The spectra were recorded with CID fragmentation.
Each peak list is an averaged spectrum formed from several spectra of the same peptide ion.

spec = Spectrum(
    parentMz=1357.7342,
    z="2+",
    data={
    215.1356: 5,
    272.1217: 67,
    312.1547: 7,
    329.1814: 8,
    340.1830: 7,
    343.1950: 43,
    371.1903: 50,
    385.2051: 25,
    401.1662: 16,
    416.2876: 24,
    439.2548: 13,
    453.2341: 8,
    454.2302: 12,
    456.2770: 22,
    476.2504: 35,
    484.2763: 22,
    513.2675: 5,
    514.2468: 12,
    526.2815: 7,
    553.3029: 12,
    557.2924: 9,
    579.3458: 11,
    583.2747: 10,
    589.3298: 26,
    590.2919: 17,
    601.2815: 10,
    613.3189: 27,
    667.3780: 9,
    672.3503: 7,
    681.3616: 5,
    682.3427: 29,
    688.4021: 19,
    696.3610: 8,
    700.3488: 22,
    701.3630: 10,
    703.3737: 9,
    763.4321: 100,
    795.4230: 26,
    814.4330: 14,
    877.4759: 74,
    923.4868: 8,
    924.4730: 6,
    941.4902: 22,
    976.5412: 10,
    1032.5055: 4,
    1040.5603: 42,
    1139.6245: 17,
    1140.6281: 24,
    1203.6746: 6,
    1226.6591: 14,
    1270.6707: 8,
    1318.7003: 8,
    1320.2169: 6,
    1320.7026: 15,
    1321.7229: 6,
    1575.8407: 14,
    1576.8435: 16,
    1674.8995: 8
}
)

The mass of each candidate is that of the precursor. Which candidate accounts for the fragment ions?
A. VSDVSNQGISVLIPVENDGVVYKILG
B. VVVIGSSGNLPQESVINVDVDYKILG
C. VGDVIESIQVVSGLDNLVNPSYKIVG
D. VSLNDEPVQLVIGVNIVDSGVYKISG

C = VGDVIESIQVVSGLDNLVNPSYKIVG. Matched b and y ions by option: 1 for A, 1 for B, 20 for C and 1 for D.

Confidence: almost certain
Ions assigned:
416.2876,y4+
579.3458,y5+ +Y
763.4321,y7+ +PS
877.4759,y8+ +N
976.5412,y9+ +V
1203.6746,y11+ +NL
1318.7003,y12+ +D
1575.8407,y15+ +SGL
1674.8995,y16+ +V
272.1217,b3+ +VGD
371.1903,b4+ +V
484.2763,b5+ +I
613.3189,b6+ +E
700.3488,b7+ +S
941.4902,b9+ +IQ
1040.5603,b10+ +V
1139.6245,b11+ +V
1226.6591,b12+ +S
1270.6707,b24++
1320.2169,b25++ +V
682.3427,b7-H2O+
795.4230,b8-H2O+
923.4868,b9-H2O+
924.4730,b9-NH3+
343.1950,a4+
456.2770,a5+
672.3503,a7+
329.1814,SIQ internal
385.2051,GDVI internal
476.2504,PSYK internal
589.3298,PSYKI internal
688.4021,PSYKIV internal
701.3630,b7+ isotope
1140.6281,b11+ isotope
1320.7026,b25++ isotope
1576.8435,y15+ isotope